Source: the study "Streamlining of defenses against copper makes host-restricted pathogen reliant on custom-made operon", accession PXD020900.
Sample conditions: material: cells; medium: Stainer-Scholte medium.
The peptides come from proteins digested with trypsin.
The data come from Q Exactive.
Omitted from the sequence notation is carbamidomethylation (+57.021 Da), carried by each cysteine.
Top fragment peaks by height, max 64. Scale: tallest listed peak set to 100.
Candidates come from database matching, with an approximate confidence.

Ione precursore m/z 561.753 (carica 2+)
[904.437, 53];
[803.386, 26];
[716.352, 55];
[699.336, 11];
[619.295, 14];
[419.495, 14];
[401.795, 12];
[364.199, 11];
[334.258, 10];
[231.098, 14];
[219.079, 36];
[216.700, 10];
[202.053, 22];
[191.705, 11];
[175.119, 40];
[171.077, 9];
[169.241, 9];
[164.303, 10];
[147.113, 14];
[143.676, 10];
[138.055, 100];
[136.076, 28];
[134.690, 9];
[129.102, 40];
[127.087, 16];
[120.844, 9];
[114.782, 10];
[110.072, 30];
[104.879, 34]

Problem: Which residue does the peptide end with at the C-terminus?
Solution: Arginine (R)

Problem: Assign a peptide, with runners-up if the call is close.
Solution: {"AM(+15.99)TSPCGNIR": 0.99}

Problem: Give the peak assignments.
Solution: 175.119 -> y1, 219.079 -> b2, 619.295 -> y5, 699.336 -> y6-NH3, 716.352 -> y6, 803.386 -> y7, 904.437 -> y8

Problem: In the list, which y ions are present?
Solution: y1, y5, y6, y7 and y8.

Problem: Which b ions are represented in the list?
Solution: b2.